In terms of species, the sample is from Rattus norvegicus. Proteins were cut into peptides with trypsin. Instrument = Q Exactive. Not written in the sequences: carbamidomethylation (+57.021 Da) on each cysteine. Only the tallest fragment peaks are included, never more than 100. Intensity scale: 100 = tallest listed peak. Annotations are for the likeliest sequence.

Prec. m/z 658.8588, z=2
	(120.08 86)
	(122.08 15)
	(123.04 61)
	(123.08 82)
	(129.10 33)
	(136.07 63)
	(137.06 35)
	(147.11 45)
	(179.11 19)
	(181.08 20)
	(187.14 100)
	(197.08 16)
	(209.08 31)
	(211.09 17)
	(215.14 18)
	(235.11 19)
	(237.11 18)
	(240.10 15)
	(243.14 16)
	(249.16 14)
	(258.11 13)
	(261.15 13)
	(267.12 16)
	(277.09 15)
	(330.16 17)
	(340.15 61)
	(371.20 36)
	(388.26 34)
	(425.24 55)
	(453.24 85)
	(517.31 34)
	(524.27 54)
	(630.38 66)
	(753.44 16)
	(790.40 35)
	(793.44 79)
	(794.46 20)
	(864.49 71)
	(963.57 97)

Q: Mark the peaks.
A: 147.11 [y1], 388.26 [y3], 517.31 [y4], 630.38 [y5], 793.44 [y6], 864.49 [y7], 340.15 [b3], 453.24 [b4], 524.27 [b5], 129.10 [y1-H2O], 371.20 [LEQ internal], 136.07 [immonium Y]

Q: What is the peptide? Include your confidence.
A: (pyro)-QDLLAYLEQIK, probability 99%

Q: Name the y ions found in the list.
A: y1, y3, y4, y5, y6 and y7.

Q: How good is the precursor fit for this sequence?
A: The error is +0.5 ppm, given a calculated m/z of 658.8585.

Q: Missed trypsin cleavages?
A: There are none.

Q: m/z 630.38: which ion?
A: The ion observed at m/z 630.38 is y5. It represents the last 5 residues (LEQIK), charge 1+.